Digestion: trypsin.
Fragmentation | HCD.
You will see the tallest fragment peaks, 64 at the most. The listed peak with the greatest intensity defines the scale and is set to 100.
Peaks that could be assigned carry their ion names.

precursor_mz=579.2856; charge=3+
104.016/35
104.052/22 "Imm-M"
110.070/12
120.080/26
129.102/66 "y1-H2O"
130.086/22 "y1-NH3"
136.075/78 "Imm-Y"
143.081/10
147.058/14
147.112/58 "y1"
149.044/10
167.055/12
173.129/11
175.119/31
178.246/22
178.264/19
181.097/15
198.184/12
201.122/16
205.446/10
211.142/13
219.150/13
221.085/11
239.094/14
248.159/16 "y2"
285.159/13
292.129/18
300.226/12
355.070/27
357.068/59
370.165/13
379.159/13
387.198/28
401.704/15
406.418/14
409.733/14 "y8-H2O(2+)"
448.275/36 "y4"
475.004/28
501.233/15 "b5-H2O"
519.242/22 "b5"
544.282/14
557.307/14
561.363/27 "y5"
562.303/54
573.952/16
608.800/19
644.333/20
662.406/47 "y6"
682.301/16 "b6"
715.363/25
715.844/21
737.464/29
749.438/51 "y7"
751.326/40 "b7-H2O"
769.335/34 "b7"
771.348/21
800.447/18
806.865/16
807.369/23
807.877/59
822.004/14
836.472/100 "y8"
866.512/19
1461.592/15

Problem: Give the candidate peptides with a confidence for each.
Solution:
#1 SKDSTYSMSSTLSLTK, 99%

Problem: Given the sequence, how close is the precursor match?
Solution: Expected m/z 579.2855; deviation +0.2 ppm.

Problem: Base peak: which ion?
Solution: The annotation at m/z 836.472 is y8, which stands for the last 8 residues (SSTLSLTK), charge 1+.

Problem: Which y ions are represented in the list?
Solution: y1, y2, y4, y5, y6, y7 and y8.